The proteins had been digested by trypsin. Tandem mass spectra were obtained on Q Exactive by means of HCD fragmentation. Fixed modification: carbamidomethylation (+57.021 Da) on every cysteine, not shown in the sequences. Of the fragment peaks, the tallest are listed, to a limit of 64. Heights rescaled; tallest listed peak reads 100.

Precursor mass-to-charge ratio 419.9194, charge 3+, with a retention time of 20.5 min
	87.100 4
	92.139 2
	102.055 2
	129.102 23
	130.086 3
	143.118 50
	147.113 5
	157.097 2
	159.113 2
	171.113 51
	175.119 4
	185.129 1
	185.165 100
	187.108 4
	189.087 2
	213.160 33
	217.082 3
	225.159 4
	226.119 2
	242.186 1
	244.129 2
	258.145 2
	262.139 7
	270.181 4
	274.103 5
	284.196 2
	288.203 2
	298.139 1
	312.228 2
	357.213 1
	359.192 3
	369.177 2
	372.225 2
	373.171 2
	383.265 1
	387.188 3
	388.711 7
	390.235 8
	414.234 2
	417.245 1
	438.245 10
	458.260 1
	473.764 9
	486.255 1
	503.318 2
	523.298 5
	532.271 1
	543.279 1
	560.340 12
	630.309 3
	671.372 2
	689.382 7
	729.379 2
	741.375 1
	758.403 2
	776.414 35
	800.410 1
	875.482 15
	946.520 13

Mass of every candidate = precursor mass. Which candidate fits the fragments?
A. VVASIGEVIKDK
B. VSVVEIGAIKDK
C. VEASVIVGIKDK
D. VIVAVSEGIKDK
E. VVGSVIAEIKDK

The peptide is VIVAVSEGIKDK (D). Tally of matched b and y ions: 6 for A, 5 for B, 7 for C, 16 for D and 4 for E.

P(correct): 0.99
Fragment ions: 102.055 is imm(E) | 129.102 is y1-18 | 130.086 is y1-17 | 143.118 is VA-28 internal | 147.113 is y1 | 171.113 is VA internal | 185.165 is a2 | 187.108 is y3-17(2+) | 189.087 is SE-28 internal | 213.160 is b2 | 217.082 is SE internal | 242.186 is IK internal | 244.129 is y2-18 | 258.145 is AVS internal | 262.139 is y2 | 270.181 is VAV internal | 274.103 is SEG internal | 284.196 is IVA internal | 312.228 is b3 | 357.213 is IKD internal | 372.225 is y3-18 | 373.171 is VSEG internal | 383.265 is b4 | 387.188 is AVSE internal | 388.711 is y7(2+) | 390.235 is y3 | 414.234 is GIKD internal | 438.245 is y8(2+) | 473.764 is y9(2+) | 503.318 is y4 | 523.298 is y10(2+) | 560.340 is y5 | 671.372 is y6-18 | 689.382 is y6 | 758.403 is y7-18 | 776.414 is y7 | 875.482 is y8 | 946.520 is y9